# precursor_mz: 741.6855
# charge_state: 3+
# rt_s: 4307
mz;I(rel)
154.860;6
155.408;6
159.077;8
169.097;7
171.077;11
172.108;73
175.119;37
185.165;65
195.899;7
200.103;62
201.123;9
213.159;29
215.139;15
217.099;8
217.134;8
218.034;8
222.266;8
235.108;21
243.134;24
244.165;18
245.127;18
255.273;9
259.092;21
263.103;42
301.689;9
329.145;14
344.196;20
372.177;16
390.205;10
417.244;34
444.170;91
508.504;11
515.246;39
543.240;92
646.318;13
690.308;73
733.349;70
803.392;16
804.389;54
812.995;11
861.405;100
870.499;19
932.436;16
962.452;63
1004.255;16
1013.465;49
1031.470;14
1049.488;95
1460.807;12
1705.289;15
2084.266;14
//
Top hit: (cam)-AAEDVFLEEISTGASNDLER [moderate]
Fragment matches: 159.077 -> internal TG, 172.108 -> a2, 175.119 -> y1, 200.103 -> b2, 201.123 -> internal IS, 215.139 -> internal LE-CO, 243.134 -> internal LE, 259.092 -> internal EE, 329.145 -> b3, 372.177 -> internal LEE, 390.205 -> internal FLE, 417.244 -> y3, 444.170 -> b4, 515.246 -> y4-NH3, 543.240 -> b5, 646.318 -> y5, 690.308 -> b6, 733.349 -> y6, 803.392 -> b7, 804.389 -> y7, 861.405 -> y8, 932.436 -> b8, 962.452 -> y9, 1031.470 -> y10-H2O, 1049.488 -> y10

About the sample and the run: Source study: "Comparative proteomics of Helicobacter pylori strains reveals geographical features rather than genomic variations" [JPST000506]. Recorded for this sample: organism: Helicobacter pylori. Enzyme used for proteolysis: trypsin.